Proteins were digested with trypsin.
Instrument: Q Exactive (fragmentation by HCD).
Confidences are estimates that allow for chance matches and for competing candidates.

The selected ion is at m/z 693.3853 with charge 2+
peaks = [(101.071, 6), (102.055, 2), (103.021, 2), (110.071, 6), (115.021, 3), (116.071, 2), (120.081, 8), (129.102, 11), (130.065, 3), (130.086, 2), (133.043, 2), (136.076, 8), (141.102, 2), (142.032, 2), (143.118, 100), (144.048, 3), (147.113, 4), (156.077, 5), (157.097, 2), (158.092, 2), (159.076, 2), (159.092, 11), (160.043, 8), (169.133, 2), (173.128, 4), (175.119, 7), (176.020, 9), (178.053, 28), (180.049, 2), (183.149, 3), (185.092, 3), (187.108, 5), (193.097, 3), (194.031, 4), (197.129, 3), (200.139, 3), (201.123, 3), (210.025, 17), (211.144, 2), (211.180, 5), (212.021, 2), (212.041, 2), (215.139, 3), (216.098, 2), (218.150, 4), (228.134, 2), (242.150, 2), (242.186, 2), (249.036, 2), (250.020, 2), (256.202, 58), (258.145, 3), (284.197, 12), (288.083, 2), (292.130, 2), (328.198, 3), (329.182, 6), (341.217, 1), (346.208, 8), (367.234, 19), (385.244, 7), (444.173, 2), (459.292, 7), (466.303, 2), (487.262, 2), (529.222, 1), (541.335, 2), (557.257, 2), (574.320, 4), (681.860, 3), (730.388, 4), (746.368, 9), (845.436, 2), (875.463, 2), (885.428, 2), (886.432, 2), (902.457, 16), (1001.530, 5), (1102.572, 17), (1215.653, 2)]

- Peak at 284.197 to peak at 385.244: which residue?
  They sit 101.047 apart, and that matches threonine (T) (residue mass 101.048).

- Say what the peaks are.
  101.071	Imm-Q
129.102	y_1-H2O
130.086	y_1-NH3
143.118	a_1
147.113	y_1
157.097	int(VG)
197.129	int(IT-H2O)
200.139	y_2-H2O
201.123	y_2-NH3
215.139	int(IT)
218.150	y_2
242.150	int(IQ)
256.202	a_2
258.145	int(TVG)
284.197	b_2
288.083	int(GDD)
328.198	y_3-H2O
329.182	y_3-NH3
346.208	y_3
367.234	b_3-H2O
385.244	b_3
459.292	y_4
466.303	b_4-H2O
541.335	b_5
574.320	y_5
746.368	y_7
845.436	y_8
885.428	y_9-NH3
902.457	y_9
1001.530	y_10
1102.572	y_11
1215.653	y_12

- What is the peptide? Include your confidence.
  [+57.0215]-IITVGVGDDIQAK (confidence 85%)